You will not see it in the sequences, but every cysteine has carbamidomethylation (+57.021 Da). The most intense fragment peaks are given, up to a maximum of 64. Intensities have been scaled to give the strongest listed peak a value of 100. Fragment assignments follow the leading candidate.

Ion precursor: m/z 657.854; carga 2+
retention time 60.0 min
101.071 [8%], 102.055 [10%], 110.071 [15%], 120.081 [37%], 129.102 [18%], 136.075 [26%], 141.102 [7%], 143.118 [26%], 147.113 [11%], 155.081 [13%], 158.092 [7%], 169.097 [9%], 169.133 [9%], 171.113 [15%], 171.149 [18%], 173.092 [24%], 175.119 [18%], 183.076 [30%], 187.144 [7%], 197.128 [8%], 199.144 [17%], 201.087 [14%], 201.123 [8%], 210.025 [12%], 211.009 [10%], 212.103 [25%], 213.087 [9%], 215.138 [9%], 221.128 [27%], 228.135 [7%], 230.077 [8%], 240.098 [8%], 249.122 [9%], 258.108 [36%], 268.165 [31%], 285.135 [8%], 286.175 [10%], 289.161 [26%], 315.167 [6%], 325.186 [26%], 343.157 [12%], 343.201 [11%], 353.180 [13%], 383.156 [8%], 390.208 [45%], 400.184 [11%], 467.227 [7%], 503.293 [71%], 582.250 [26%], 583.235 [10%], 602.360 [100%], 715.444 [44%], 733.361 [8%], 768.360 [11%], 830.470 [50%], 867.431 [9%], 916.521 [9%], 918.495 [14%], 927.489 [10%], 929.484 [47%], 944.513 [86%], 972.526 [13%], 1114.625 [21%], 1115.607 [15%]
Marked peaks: [(602.360, "y6"), (944.513, "y9"), (503.293, "y5"), (830.470, "y8"), (390.208, "y4"), (715.444, "y7"), (258.108, "b3"), (183.076, "b2-H2O"), (289.161, "y3"), (582.250, "b6-H2O"), (143.118, "internal GL-CO"), (173.092, "a2"), (1114.625, "y11"), (175.119, "y1"), (171.113, "internal GL"), (201.087, "b2"), (353.180, "b4-H2O"), (400.184, "internal GLND"), (927.489, "y9-NH3"), (102.055, "a1"), (583.235, "b6-NH3"), (215.138, "internal LT"), (230.077, "internal ND"), (240.098, "b3-H2O"), (197.128, "internal LT-H2O"), (467.227, "b5-H2O"), (228.135, "internal LN"), (158.092, "y1-NH3"), (187.144, "internal LT-CO")]
Best match: EAGLNDIVLTGGR (0.99)
Chemical formula: C55H95N17O20 | Cleavages seen: 10 of 12 | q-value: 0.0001 | Measured neutral mass: 1313.693 Da | Residues the ladder does not order: E1-A2

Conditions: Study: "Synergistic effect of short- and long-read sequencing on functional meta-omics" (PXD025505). Sample details: organism: human gut metagenome; material: feces; clinical group: healthy; extract: protein fraction from sequential DNA/RNA/protein extraction, in-gel tryptic digest. Digestion: trypsin. The instrument in this experiment was Q Exactive HF.